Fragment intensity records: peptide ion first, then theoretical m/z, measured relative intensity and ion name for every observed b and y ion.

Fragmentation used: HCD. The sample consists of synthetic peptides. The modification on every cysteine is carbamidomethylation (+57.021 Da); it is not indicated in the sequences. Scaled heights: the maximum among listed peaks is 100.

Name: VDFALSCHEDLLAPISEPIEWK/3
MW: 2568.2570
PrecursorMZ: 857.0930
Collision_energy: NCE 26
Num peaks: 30
147.113 4 y1
215.103 4 b2
333.192 10 y2
336.689 1 y5²⁺
362.171 4 b3
433.208 4 b4
462.235 5 y3
501.269 2 y8²⁺
546.292 3 b5
549.795 73 y9²⁺
585.314 11 y10²⁺
587.745 9 b10²⁺
644.287 16 b11²⁺
672.372 31 y5
700.829 4 b12²⁺
736.348 6 b13²⁺
784.874 2 b14²⁺
801.414 6 y6
888.446 49 y7
1001.530 11 y8
1012.493 2 y17²⁺
1059.456 2 b9
1098.583 100 y9
1169.620 16 y10
1174.483 16 b10
1178.088 1 y20²⁺
1282.704 2 y11
1287.567 35 b11
1400.651 20 b12
1471.689 36 b13

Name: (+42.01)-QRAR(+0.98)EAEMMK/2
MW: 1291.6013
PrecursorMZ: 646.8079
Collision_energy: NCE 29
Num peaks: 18
147.113 68 y1
278.153 69 y2
327.178 8 b2
378.193 7 b6²⁺
398.215 3 b3
409.194 45 y3
442.715 21 b7²⁺
508.235 3 b8²⁺
538.236 12 y4
555.300 9 b4
609.273 20 y5
684.342 21 b5
738.316 19 y6
755.379 15 b6
884.422 100 b7
966.438 3 y8
1015.463 92 b8
1146.503 54 b9

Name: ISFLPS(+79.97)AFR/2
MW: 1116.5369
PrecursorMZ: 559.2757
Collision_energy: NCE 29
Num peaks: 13
175.119 14 y1
201.123 88 b2
329.141 97 y5²⁺
348.192 80 b3
385.683 20 y6²⁺
393.224 16 y3
459.218 4 y7²⁺
461.276 45 b4
560.223 10 y4
657.276 100 y5
770.360 38 y6
917.428 65 y7
1004.460 81 y8